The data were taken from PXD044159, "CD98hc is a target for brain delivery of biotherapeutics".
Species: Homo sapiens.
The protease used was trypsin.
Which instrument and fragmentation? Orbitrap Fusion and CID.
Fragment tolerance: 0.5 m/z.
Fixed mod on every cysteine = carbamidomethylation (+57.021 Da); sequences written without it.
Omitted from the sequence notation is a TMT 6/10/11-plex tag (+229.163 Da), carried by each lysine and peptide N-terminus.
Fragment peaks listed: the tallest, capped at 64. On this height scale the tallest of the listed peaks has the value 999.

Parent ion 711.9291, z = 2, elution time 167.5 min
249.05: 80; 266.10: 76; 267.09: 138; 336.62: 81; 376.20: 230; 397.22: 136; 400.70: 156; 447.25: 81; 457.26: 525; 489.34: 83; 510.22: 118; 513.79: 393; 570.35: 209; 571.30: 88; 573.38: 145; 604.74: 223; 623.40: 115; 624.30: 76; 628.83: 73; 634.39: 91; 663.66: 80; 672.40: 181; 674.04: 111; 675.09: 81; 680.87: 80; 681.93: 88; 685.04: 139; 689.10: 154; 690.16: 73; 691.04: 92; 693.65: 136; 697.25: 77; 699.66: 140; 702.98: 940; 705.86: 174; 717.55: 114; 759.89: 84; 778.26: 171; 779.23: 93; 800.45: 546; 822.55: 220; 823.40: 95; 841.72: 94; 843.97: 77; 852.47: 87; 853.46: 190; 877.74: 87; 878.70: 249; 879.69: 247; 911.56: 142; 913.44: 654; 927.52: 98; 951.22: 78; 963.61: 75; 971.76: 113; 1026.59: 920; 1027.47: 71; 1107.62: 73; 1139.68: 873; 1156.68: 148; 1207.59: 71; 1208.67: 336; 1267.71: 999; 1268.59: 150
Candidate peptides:
  TEIVQLLLQH: confident, 99%
Elemental formula: C62[13C]4H112N15[15N]O18 | Calculated monoisotopic mass: 1421.8445 Da | Precursor mass error: -0.6 ppm | Matched intensity: 50% | Bond coverage: 8 of 9 | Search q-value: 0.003 | From protein: Ankyrin-2 (ANK2, Q01484) | Position in protein: 510-519 | Protein's organism: Homo sapiens | Neutral mass: 1421.844 Da | Termini: one end was not made by the enzyme | Stretches of unproven order: T1-E2
Fragment matches: y(2)-H2O+ 266.10; y(2)-NH3+ 267.09; y(6)++ 376.20; y(3)+ 397.22; y(4)+ 510.22; b(3)+ 573.38; y(5)+ 623.40; b(4)+ 672.40; p-H2O++ 702.98; b(5)+ 800.45; b(6)+ 913.44; y(8)+ 963.61; b(7)+ 1026.59; b(7)+ M+1 1027.47; b(8)+ 1139.68; b(9)+ 1267.71; b(9)+ M+1 1268.59